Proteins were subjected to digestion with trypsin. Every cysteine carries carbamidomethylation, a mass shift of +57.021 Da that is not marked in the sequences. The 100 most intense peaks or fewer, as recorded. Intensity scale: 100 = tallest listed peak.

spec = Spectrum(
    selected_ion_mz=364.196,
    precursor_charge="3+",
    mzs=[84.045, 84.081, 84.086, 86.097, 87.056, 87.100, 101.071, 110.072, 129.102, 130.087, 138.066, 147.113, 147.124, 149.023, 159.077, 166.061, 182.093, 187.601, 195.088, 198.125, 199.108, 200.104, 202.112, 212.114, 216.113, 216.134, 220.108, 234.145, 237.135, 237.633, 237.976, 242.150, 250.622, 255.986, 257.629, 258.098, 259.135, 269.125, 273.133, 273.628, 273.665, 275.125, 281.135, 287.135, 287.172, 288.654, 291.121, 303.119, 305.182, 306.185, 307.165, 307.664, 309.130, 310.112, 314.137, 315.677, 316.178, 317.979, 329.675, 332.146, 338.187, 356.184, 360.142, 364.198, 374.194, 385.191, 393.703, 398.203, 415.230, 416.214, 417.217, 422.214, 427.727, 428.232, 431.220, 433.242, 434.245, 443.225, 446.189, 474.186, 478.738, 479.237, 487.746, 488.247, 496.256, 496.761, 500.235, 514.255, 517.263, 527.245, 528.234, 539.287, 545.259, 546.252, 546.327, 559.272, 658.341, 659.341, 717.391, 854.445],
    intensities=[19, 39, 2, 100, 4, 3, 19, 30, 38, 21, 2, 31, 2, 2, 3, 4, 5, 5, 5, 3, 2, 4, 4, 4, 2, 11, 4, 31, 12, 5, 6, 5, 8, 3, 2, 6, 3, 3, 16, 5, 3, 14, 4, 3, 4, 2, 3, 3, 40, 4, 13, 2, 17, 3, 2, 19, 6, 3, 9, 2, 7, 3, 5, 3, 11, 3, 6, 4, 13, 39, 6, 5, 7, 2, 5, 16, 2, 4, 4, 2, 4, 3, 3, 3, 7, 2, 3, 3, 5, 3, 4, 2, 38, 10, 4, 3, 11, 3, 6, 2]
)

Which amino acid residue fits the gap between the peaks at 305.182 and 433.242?
gap=128.060; residue=glutamine (Q); residue mass=128.059

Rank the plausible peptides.
VHHGNIQASK
Confidence in the match: very high, 99%

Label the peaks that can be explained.
immonium L/I	86.097
y3	305.182
y4-NH3	416.214
immonium K-NH3	84.081
y1-H2O	129.102
b5	545.259
y1	147.113
y2	234.145
immonium H	110.072
y1-NH3	130.087
immonium Q	101.071
immonium Q-NH3	84.045
int HGN	309.130
y4	433.242
b5(2+)	273.133
int HH	275.125
y4-H2O	415.230
b2	237.135
b6	658.341
y2-H2O	216.134
b3	374.194
b6(2+)	329.675
y9(2+)	496.256
y8(2+)	427.727
y7	717.391
y4-NH3 isotope	417.217
b7(2+)	393.703
int HG	195.088
b4	431.220
a5	517.263
int IQ	242.150
b3(2+)	187.601
int HGNI	422.214
int HHGN	446.189
y3-H2O	287.172
int QA	200.104
b5-NH3	528.234
y5	546.327
y3 isotope	306.185
immonium N	87.056
immonium L/I isotope	87.100
int AS	159.077
int QAS	287.135
y9-NH3(2+)	487.746
parent(3+)	364.198
y9-NH3(2+) isotope	488.247
b6 isotope	659.341
b7-NH3(2+)	385.191
b3-H2O	356.184
y5(2+)	273.665
b5-H2O	527.245
int QAS-H2O	269.125
y4 isotope	434.245
b4(2+)	216.113
y9(2+) isotope	496.761
int HHG	332.146
y8	854.445
y8(2+) isotope	428.232

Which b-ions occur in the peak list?
b2, b3, b4, b5, b6 and b7.